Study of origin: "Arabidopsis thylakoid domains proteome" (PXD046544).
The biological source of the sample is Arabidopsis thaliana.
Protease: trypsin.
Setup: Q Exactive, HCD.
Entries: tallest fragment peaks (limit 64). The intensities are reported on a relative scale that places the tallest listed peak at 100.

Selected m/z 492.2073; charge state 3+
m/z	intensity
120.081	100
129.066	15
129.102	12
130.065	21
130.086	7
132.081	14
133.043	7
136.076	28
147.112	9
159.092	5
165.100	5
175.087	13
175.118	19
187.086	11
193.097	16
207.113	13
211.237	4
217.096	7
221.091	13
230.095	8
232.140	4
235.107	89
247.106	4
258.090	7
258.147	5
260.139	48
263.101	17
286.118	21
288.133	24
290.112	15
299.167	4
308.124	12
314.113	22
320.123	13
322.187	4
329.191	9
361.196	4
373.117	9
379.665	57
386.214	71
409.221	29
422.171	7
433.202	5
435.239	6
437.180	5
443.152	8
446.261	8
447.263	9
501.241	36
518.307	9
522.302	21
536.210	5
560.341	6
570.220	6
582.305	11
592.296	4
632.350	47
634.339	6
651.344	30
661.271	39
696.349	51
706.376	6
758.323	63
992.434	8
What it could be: {"DFGYSFPC(cam)DGPGR": "very strong, 99%"}
Theoretical neutral mass: 1473.5983 Da; Mass error: +1.2 ppm; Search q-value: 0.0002; Measured neutral mass: 1473.600 Da
Peak identities:
120.081 imm F
235.107 a2
386.214 y4
758.323 y7
379.665 y7^2
661.271 y6
501.241 y5
136.076 imm Y
175.118 y1
263.101 b2
193.097 GY-CO internal
290.112 GYS-H2O internal
221.091 GY internal
320.123 b3
308.124 GYS internal
329.191 y3
373.117 PC(cam)D internal
230.095 PC(cam)-CO internal
133.043 imm C(cam)
258.090 PC(cam) internal
570.220 b5
165.100 y3^2
232.140 y2